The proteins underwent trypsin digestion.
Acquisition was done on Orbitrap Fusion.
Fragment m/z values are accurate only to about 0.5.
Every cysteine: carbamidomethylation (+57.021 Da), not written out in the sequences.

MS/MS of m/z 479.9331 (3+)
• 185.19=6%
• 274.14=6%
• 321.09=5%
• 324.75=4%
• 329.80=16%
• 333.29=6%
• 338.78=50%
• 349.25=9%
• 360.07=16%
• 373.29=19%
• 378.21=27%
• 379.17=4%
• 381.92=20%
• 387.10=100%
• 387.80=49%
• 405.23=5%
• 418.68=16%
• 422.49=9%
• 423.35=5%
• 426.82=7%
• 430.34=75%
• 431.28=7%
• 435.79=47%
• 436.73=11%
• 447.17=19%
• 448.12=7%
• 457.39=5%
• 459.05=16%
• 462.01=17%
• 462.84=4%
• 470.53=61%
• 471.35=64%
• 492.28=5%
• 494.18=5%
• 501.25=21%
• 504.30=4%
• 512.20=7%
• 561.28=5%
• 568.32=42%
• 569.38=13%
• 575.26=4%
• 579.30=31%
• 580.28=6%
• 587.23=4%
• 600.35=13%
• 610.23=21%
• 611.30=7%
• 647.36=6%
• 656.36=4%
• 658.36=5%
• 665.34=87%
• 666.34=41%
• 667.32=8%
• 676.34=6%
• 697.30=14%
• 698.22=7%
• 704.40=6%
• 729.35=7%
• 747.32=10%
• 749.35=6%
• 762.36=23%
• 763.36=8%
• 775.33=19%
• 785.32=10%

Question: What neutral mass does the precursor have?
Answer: In daltons, 1436.777, from (m/z − 1.00728) × 3.

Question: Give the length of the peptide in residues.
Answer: 14 residues in total.

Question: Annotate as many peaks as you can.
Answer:
471.35  y4+
568.32  y5+
665.34  y6+
762.36  y7+
381.92  y7++
430.34  y8++
418.68  y12+++
185.19  b2+
492.28  b5+
579.30  b6+
676.34  b7+
338.78  b7++
387.10  b8++
435.79  b9++
647.36  y6-H2O+
561.28  b6-H2O+
658.36  b7-H2O+
329.80  b7-H2O++
378.21  b8-H2O++
569.38  y5+ isotope
666.34  y6+ isotope
763.36  y7+ isotope

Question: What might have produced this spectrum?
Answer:
- SPHAVSPPPPPLNK (firm, 99%)

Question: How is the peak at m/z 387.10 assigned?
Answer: What appears at m/z 387.10 is b8++, namely the first 8 residues (SPHAVSPP), charge 2+.